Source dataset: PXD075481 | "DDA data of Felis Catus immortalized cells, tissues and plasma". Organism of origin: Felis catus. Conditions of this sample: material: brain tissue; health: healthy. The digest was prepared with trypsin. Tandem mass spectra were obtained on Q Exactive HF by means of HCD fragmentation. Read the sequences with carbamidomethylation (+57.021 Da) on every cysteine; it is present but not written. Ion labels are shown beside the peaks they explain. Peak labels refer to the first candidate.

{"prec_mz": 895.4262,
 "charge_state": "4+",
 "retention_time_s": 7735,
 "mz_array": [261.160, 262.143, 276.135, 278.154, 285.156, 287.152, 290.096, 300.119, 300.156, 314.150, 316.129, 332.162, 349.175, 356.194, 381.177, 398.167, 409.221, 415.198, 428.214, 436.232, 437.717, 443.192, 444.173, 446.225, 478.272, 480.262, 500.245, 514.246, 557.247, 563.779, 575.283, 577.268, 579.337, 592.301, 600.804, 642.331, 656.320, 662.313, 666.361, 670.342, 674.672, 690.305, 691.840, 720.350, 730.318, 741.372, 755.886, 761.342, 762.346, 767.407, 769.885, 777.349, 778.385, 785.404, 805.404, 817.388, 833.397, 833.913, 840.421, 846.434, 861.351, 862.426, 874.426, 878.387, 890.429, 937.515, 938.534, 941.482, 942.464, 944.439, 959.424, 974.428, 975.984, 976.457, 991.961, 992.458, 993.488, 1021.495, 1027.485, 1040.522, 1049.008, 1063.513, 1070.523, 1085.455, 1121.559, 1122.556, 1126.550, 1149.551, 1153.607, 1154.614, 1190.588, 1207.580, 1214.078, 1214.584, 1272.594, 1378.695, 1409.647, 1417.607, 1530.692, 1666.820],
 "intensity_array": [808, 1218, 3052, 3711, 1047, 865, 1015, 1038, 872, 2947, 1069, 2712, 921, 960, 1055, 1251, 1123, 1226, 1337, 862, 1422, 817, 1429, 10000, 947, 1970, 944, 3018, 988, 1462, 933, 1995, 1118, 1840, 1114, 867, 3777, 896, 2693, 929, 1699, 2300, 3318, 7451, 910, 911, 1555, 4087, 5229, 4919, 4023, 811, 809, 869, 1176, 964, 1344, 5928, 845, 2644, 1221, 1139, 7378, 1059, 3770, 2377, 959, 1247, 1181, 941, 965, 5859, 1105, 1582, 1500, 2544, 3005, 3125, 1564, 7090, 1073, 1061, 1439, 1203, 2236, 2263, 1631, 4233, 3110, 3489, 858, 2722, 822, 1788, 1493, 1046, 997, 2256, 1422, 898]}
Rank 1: none found